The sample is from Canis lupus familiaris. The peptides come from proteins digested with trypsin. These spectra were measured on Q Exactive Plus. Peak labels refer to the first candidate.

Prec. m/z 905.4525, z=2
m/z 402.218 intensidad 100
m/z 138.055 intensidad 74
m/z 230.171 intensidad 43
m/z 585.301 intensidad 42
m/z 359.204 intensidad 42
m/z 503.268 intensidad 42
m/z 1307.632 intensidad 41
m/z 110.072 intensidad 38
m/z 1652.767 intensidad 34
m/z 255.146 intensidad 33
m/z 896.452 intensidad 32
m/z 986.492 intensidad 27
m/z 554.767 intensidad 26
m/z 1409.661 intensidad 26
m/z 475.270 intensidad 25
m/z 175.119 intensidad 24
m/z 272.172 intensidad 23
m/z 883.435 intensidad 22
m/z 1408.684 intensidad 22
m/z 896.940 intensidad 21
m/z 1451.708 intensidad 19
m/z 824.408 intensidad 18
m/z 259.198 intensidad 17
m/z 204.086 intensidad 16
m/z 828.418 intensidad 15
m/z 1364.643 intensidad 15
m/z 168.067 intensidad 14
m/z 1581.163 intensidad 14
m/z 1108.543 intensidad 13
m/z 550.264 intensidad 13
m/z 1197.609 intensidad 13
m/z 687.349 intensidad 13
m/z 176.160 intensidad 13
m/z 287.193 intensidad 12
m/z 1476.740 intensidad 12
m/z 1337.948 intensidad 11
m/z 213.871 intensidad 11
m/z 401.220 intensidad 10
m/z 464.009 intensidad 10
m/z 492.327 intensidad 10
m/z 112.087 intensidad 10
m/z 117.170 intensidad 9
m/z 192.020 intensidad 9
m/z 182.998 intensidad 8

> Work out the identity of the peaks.
  175.119 y1
  272.172 y2
  359.204 y3
  585.301 y5
  828.418 y8
  986.492 y10
  1307.632 y13
  1408.684 y14
  287.193 b1
  402.218 b2
  503.268 b3
  687.349 b5
  824.408 b6
  1451.708 b13
  255.146 y2-NH3
  554.767 b10-H2O^2
  259.198 a1
  475.270 a3
  896.452 prec-H2O^2
  896.940 prec-NH3^2
  110.072 Imm-H
  112.087 Imm-R-NH3
  230.171 whole tag

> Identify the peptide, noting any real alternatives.
[+229.1629]-GDTPSHGTGSVPESPR
Estimated probability: 0.99

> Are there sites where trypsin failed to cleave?
No site was missed.

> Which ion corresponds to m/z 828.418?
The ion at m/z 828.418 is y8, corresponding to the last 8 residues (GSVPESPR), charge 1+.

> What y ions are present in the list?
y1, y2, y3, y5, y8, y10, y13 and y14.